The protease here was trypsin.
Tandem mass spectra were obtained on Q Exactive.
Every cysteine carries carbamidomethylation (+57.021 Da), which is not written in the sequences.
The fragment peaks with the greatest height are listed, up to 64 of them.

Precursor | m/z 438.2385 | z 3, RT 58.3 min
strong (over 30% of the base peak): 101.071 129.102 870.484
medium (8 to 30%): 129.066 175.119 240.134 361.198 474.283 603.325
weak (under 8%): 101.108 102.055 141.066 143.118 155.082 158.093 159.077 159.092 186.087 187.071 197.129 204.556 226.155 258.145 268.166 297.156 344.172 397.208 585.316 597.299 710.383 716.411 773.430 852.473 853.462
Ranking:
1) GAGEKPGLEIWR (almost certain, 99%)
PTMs: none | Theoretical neutral mass: 1311.6935 Da | Intensity explained: 68% | Backbone bonds with an ion: 9 of 11 | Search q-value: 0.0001 | Order not shown by the fragments: G1-A2, E4-K5
Assignments:
- 101.071: a2
- 101.108: imm K
- 102.055: imm E
- 129.066: b2
- 155.082: int(PG)
- 158.093: a3
- 159.077: int(GE-CO)
- 159.092: imm W
- 175.119: y1
- 186.087: b3
- 187.071: int(GE)
- 226.155: int(KP)
- 240.134: int(EK-H2O)
- 258.145: int(EK)
- 268.166: int(PGL)
- 344.172: y2-NH3
- 361.198: y2
- 397.208: int(PGLE)
- 474.283: y3
- 585.316: y4-H2O
- 597.299: b7
- 603.325: y4
- 710.383: b8
- 716.411: y5
- 773.430: y6
- 852.473: y7-H2O
- 853.462: y7-NH3
- 870.484: y7